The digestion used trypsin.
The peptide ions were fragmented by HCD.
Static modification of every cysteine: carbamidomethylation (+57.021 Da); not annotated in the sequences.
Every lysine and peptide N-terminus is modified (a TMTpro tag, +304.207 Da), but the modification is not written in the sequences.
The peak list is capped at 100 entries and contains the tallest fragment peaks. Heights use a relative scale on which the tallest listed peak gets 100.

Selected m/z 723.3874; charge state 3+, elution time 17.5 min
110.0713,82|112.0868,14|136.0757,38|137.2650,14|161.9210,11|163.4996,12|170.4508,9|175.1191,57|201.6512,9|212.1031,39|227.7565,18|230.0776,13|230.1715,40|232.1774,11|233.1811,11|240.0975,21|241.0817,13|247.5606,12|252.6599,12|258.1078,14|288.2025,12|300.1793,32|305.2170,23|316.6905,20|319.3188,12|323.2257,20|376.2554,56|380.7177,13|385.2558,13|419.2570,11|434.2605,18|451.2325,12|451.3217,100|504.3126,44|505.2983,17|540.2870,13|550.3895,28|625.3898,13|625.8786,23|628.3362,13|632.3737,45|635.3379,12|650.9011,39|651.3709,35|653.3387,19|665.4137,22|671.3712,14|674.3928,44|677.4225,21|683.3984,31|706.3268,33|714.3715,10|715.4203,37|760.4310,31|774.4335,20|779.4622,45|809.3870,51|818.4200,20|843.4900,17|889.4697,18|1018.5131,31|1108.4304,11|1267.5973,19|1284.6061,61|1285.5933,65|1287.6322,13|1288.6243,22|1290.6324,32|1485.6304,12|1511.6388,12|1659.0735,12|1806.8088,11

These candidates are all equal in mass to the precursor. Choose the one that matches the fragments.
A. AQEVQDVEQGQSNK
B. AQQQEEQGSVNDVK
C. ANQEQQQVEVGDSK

B.

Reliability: very high
Fragment assignments: whole tag at 305.2170; b1 at 376.2554; y1 at 451.3217; b2 at 504.3126; y2 at 550.3895; b3 at 632.3737; y3 at 665.4137; b4 at 760.4310; y4 at 779.4622; b5 at 889.4697; b6 at 1018.5131; b9 at 1290.6324